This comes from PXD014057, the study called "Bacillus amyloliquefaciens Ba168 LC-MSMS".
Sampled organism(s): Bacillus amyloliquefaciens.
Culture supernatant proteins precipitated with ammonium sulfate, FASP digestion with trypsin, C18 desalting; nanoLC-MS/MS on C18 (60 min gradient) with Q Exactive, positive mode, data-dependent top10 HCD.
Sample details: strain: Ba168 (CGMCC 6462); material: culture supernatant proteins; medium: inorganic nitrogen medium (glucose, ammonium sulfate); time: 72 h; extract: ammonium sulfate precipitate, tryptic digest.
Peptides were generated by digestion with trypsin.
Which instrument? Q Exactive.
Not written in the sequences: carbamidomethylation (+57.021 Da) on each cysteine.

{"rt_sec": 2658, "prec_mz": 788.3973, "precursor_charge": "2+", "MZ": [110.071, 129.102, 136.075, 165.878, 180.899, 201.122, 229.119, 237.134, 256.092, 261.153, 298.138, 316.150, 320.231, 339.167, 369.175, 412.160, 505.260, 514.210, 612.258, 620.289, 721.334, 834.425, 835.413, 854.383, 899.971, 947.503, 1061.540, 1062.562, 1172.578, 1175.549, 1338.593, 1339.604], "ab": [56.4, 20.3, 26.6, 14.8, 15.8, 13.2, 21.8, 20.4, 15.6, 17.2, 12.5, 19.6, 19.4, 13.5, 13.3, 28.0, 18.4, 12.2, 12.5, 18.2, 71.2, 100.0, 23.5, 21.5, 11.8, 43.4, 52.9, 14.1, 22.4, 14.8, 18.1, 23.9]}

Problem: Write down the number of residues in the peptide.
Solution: It contains 14 residues.

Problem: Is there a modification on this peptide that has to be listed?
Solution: The answer is no.

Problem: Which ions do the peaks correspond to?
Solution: 505.260 [y4] | 620.289 [y5 +D] | 721.334 [y6 +T] | 834.425 [y7 +L] | 947.503 [y8 +I] | 1061.540 [y9 +N] | 229.119 [b2 +ID] | 316.150 [b3 +S] | 129.102 [y1-H2O] | 1172.578 [y10-NH3] | 298.138 [b3-H2O] | 369.175 [b4-H2O] | 612.258 [b6-NH3] | 201.122 [a2]

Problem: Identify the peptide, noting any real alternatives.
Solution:
#1 IDSAQNILTDEQTK, probability 99%

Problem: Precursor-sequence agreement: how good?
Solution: +0.8 ppm, based on a calculated m/z of 788.3967.

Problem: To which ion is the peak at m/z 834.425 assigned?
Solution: Ion: y7. m/z: 834.425. Corresponds to the last 7 residues (LTDEQTK), charge 1+.

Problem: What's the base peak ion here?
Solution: At m/z 834.425 the ion is y7, which denotes the last 7 residues (LTDEQTK), charge 1+.